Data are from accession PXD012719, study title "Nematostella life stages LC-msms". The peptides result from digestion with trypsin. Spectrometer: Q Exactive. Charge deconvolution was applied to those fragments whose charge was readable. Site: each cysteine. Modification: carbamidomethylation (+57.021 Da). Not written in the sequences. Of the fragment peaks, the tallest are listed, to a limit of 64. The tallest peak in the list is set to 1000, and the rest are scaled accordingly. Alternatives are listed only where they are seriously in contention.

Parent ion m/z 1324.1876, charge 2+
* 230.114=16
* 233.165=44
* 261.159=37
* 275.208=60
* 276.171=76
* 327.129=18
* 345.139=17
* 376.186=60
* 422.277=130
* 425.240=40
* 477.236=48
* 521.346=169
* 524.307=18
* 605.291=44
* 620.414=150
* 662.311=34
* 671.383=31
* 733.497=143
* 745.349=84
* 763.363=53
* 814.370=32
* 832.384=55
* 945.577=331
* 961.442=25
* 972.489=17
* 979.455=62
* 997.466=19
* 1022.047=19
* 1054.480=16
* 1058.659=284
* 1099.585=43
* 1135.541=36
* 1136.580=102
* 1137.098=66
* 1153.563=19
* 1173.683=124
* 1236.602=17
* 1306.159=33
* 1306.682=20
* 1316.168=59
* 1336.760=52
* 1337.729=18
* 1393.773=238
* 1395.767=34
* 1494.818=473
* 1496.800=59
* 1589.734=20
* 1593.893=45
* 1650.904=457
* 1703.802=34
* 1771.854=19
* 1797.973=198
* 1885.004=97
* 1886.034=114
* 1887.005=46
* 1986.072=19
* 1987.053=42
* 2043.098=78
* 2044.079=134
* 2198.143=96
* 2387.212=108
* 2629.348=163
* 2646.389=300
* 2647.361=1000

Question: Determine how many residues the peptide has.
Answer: Residues: 24.

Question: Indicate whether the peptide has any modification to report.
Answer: The answer is no.

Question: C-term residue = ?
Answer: Lysine, written K.

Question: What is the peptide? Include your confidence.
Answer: FLDTQGTSFGVTGYDLPDIVVFKK (prob. 99%)

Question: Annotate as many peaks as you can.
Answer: {"int TQ": 230.114, "a2": 233.165, "b2": 261.159, "y2": 275.208, "int FK": 276.171, "int DTQ-H2O": 327.129, "int DTQ": 345.139, "b3": 376.186, "y3": 422.277, "int PDIV": 425.240, "b4": 477.236, "y4": 521.346, "int PDIVV": 524.307, "b5": 605.291, "y5": 620.414, "b6": 662.311, "y6": 733.497, "b7-H2O": 745.349, "b7": 763.363, "b8-H2O": 832.384, "y8": 945.577, "b9-H2O": 979.455, "b9": 997.466, "y19²⁺": 1022.047, "b10": 1054.480, "y9": 1058.659, "b11-H2O": 1135.541, "y21²⁺": 1136.580, "b11": 1153.563, "y10": 1173.683, "b12-H2O": 1236.602, "y11": 1336.760, "y12": 1393.773, "y13": 1494.818, "b15": 1589.734, "y14": 1593.893, "y15": 1650.904, "y16": 1797.973, "y17": 1885.004, "y18": 1986.072, "y19": 2043.098, "y22": 2387.212, "parent": 2647.361}

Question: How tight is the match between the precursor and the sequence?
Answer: Calculated m/z: 1324.1863; error: +1.0 ppm.

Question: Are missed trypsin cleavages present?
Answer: Total missed: 1 (after K23).

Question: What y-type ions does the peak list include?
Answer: y2, y3, y4, y5, y6, y8, y9, y10, y11, y12, y13, y14, y15, y16, y17, y18, y19, y21 and y22.